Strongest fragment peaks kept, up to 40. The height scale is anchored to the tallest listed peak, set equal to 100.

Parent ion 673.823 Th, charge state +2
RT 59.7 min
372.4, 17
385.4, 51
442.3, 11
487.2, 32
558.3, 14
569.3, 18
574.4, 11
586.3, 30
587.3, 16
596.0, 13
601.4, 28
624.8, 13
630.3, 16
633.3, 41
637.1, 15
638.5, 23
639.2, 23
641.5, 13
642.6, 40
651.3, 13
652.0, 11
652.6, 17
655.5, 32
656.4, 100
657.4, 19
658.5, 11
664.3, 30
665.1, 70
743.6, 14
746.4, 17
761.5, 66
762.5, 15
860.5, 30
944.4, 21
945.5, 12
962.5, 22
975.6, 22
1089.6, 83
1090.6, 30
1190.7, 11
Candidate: (cam)-VTNDVC(cam)SEPLR, 85%
Matched intensity: 55%
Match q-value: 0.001
Organism: Homo sapiens
Observed mass: 1345.631 Da
Residues whose order the peaks leave open: S7-E8, P9-R11
Assigned peaks: 385.4 = y(3)+, 601.4 = y(5)+, 761.5 = y(6)+, 860.5 = y(7)+, 975.6 = y(8)+, 1089.6 = y(9)+, 1190.7 = y(10)+, 596.0 = y(10)++, 372.4 = b(3)+, 487.2 = b(4)+, 586.3 = b(5)+, 746.4 = b(6)+, 962.5 = b(8)+, 569.3 = b(5)-NH3+, 944.4 = b(8)-H2O+, 665.1 = precursor-H2O++, 587.3 = b(5)+ M+1, 762.5 = y(6)+ M+1, 1090.6 = y(9)+ M+1

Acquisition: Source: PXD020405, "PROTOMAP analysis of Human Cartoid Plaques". Species: Homo sapiens. Proteolytic enzyme: trypsin. The experiment used CID for fragmentation. Low-resolution MS/MS; allow 0.5 m/z on fragment masses.